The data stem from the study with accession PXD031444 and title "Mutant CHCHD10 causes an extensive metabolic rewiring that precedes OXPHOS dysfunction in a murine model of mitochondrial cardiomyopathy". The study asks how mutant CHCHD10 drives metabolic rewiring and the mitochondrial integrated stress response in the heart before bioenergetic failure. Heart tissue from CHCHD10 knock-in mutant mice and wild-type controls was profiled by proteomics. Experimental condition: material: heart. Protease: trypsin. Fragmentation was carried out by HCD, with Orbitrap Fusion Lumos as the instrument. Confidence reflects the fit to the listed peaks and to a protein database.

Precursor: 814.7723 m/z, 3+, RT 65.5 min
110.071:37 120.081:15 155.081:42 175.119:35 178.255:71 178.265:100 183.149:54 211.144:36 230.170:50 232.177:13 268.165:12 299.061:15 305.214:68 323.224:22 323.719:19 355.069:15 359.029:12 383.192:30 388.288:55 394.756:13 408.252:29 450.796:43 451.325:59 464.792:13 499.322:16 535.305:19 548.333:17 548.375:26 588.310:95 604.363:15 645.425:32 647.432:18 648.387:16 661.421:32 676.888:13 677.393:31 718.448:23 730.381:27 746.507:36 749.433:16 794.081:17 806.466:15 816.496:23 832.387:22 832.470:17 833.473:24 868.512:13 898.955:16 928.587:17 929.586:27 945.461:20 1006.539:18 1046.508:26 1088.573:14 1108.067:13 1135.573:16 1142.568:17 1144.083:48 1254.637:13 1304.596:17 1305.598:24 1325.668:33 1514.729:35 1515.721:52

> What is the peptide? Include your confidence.
1. PGIDK[+304.2071]LPIEETLEDSPQTR	high, 99%

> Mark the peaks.
155.081 [b2], 175.119 [y1], 268.165 [b3], 305.214 [cleaved tag], 383.192 [b4], 408.252 [b5^2+], 464.792 [b6^2+], 588.310 [y5], 661.421 [int IDK[+304.2071]], 749.433 [b11^2+], 832.387 [y7], 945.461 [y8], 1046.508 [y9], 1304.596 [y11], 1305.598 [y11 isotope], 1514.729 [y13], 1515.721 [y13 isotope]

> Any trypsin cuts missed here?
missed=1; after K5.

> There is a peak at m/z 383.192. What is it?
The peak at m/z 383.192 comes from b4, that is, the first 4 residues (PGID), charge 1+.